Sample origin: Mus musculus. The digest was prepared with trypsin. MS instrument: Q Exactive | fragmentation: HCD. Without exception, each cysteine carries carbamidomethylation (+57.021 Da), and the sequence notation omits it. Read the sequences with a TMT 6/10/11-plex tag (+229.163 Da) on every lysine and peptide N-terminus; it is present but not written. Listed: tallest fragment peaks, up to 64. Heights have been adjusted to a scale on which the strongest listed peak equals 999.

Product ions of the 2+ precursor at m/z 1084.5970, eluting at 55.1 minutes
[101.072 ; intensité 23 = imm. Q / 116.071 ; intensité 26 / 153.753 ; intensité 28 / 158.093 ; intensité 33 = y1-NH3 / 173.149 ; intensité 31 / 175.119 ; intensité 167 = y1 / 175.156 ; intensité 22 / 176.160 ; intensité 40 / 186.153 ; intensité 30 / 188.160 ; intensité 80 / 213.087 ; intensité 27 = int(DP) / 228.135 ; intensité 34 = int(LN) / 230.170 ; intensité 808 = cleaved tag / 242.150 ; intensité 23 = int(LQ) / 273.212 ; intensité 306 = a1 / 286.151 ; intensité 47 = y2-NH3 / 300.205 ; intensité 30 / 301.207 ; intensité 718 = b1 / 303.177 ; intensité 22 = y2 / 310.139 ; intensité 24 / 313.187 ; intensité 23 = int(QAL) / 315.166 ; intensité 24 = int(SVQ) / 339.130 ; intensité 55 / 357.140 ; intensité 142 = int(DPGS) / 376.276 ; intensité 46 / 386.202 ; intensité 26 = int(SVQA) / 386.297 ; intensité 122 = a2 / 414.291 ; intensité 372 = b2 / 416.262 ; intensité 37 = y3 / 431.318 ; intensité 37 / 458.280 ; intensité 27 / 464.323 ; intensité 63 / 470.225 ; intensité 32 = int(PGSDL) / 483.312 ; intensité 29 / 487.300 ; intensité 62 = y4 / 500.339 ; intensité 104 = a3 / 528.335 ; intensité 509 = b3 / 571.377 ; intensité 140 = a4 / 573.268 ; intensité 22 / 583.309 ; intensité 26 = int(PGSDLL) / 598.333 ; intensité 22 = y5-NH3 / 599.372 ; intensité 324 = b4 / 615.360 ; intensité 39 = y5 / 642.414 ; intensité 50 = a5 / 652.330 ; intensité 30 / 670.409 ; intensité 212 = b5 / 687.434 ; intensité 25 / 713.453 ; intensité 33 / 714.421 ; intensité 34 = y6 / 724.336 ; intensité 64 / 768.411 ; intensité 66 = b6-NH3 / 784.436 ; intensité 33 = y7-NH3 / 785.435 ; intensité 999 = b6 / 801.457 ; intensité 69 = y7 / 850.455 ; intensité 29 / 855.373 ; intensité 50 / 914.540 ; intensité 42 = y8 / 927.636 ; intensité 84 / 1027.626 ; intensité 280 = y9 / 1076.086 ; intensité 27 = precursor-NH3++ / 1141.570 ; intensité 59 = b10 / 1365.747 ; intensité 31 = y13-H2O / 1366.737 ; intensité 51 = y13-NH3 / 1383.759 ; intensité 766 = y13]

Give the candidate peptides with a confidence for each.
ALNAADPGSDLLSVQALQR (very strong)

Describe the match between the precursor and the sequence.
Error -0.2 ppm vs. calculated m/z 1084.5973.

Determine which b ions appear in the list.
b1, b2, b3, b4, b5, b6 and b10.